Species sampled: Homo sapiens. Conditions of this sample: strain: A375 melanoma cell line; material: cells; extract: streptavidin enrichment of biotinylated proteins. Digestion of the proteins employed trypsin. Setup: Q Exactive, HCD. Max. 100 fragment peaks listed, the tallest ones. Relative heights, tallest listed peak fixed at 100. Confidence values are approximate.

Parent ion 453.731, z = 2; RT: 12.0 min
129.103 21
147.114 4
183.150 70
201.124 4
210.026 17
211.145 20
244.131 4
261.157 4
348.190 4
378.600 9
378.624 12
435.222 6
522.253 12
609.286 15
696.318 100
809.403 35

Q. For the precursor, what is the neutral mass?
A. The calculation (m/z − 1.00728) × 2 returns 905.447 Da.

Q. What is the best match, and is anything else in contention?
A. PLSSSSSNK
Assignment confidence: almost certain, 99%

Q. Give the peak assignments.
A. [(147.114, "y1"), (261.157, "y2"), (348.190, "y3"), (435.222, "y4"), (522.253, "y5"), (609.286, "y6"), (696.318, "y7"), (809.403, "y8"), (211.145, "b2"), (129.103, "y1-H2O"), (244.131, "y2-NH3"), (183.150, "a2"), (201.124, "int LS")]

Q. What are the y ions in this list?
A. y1, y2, y3, y4, y5, y6, y7 and y8.